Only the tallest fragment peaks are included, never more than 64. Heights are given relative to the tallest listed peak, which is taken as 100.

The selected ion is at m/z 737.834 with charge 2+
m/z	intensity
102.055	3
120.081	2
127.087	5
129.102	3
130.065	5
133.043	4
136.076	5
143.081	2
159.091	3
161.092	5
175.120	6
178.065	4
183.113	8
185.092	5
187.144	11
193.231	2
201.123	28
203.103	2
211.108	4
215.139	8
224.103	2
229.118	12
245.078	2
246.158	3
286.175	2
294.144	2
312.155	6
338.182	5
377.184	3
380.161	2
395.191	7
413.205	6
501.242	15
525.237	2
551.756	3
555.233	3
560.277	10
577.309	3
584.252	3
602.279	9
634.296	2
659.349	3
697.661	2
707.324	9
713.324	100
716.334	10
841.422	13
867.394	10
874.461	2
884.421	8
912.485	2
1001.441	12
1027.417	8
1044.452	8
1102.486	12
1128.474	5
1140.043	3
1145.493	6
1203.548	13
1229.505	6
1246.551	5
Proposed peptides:
* EVTTC(cam)K(carb)PDYYR (90%)
Modifications: carbamidomethylation on C5 and carbamylation on K6; Formula: C63H95N17O22S; Monoisotopic mass: 1473.6558 Da; Explained intensity: 56%; Protein: Leucine--tRNA ligase (leuS, Q9HX33); Protein positions: 124-134; Observed mass: 1473.653 Da; Order not fixed by the main ion series: E1-V2, P7-D8
Annotation:
- y5, 713.324
- a2, 201.123
- y3, 501.242
- b2, 229.118
- y6-NH3, 867.394
- y6, 884.421
- y7, 1044.452
- y7-NH3, 1027.417
- y8, 1145.493
- b3-H2O, 312.155
- y1, 175.120
- y9-NH3, 1229.505
- b4-H2O, 413.205
- immonium Y, 136.076
- y8-NH3, 1128.474
- y2, 338.182
- internal TT-H2O, 185.092
- y9, 1246.551
- b2-H2O, 211.108
- immonium C(cam), 133.043
- a1, 102.055
- internal TT, 203.103

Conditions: The sample material stems from Pseudomonas aeruginosa BWHPSA046. Recorded for this sample: strain: PAO1; material: total cell lysate; extract: streptavidin enrichment of desthiobiotin-clicked proteins. Proteolysis: trypsin. MS/MS acquired on Q Exactive Plus. The peak lists were processed by MaxQuant, which moves fragments of known charge to their 1+ m/z.